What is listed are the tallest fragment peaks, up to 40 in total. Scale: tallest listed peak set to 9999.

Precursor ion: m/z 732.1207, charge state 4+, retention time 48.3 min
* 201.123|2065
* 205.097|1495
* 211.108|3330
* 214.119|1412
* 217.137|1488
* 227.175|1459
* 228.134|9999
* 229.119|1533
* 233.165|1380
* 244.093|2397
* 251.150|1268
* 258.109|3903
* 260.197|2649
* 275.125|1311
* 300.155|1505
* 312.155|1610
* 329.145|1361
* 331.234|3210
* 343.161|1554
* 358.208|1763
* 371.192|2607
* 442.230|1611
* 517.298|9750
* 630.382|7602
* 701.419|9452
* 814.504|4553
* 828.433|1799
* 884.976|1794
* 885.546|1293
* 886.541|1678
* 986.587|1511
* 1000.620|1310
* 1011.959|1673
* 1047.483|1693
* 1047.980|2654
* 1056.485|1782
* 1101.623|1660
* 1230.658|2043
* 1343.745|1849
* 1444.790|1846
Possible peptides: {"INVDGDLHIDDHHTIEDTALALGEALK": 0.99}
PTMs: none | Cleavages seen: 14 of 26 | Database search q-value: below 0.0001 | Source protein: Histidine biosynthesis bifunctional protein HisB (hisB, B6EJ90) | Observed mass: 2924.454 Da | Stretches of unproven order: I1-N2, V3-D4, G5-H13, G23-E24, L26-K27
Peak identities:
internal DL-CO	201.123
b(2)-NH3	211.108
internal NV	214.119
b(2)	228.134
internal DL	229.119
internal LH	251.150
internal GEA	258.109
y(2)	260.197
internal HH	275.125
internal LGE	300.155
internal NVD	329.145
y(3)	331.234
internal ALGE	371.192
b(4)	442.230
y(5)	517.298
y(6)	630.382
y(7)	701.419
y(8)	814.504
y(9)	885.546
y(10)	986.587
b(18)-H2O++	1011.959
b(19)-H2O++	1047.483
b(19)-NH3++	1047.980
b(19)++	1056.485
y(11)	1101.623
y(12)	1230.658
y(13)	1343.745
y(14)	1444.790

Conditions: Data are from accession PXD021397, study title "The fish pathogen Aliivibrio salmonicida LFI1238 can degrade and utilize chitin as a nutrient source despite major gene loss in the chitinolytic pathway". The sample originates from Aliivibrio salmonicida LFI1238. The study tests whether the fish pathogen Aliivibrio salmonicida LFI1238 can degrade and use chitin despite gene decay in its chitinolytic pathway. Proteomics was done on cultures grown on beta-chitin as the sole carbon source, split into supernatant, cell pellet and substrate-bound fractions, to detect the chitinase and lytic polysaccharide monooxygenases. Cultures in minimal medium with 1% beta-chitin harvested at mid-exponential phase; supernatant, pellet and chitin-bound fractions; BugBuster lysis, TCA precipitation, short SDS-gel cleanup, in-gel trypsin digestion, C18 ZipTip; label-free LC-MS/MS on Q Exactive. Sample conditions: strain: LFI1238; medium: minimal medium with 1% beta-chitin as sole carbon source; time: mid-exponential phase. The protease used was trypsin. Spectra were acquired by HCD fragmentation; the instrument was Q Exactive.